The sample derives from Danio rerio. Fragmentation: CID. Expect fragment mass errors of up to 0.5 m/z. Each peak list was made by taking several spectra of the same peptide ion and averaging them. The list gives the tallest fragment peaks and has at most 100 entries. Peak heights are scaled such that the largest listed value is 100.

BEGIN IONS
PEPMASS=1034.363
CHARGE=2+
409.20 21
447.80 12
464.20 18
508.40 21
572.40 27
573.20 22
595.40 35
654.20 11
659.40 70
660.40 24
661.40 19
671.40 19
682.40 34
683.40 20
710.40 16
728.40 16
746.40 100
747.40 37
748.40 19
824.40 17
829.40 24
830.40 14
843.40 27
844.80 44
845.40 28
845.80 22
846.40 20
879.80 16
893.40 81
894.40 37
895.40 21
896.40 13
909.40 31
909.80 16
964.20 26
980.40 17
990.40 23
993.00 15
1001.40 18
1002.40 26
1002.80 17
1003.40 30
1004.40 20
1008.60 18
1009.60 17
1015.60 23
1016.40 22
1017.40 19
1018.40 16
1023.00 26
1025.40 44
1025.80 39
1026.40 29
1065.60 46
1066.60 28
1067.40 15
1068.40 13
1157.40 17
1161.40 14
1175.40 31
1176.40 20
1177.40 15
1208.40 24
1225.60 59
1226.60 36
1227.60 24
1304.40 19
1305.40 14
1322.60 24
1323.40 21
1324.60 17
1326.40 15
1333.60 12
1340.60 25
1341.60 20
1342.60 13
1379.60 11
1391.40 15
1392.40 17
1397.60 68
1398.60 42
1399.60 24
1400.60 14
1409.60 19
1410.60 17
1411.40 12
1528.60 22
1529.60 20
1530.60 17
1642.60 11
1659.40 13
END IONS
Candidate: SYEC[Carbamidomethyl]MGDC[Carbamidomethyl]GDFSSYM[Oxidation]SR [very high]
Formula: C82H118N22O33S4
Calculated monoisotopic mass: 2066.7114 Da
Bond coverage: 13 of 16
Order taken from the database: S1-Y2, M15-R17
Fragment annotation: 409.20 -> y3, 572.40 -> y4, 659.40 -> y5, 660.40 -> y5 M+1, 671.40 -> b5, 710.40 -> b6-H2O, 728.40 -> b6 or y6-H2O, 746.40 -> y6, 747.40 -> y6 M+1, 843.40 -> b7, 844.80 -> y14^2+, 893.40 -> y7, 894.40 -> y7 M+1, 909.40 -> y15^2+, 1003.40 -> b8, 1004.40 -> b8 M+1, 1008.60 -> y8, 1025.40 -> precursor-H2O^2+, 1065.60 -> y9, 1066.60 -> y9 M+1, 1157.40 -> b10-H2O, 1175.40 -> b10, 1176.40 -> b10 M+1, 1225.60 -> y10, 1226.60 -> y10 M+1, 1322.60 -> b11 or y11-H2O, 1340.60 -> y11, 1341.60 -> y11 M+1, 1379.60 -> y12-H2O, 1397.60 -> y12, 1398.60 -> y12 M+1, 1409.60 -> b12, 1410.60 -> b12 M+1, 1528.60 -> y13, 1529.60 -> y13 M+1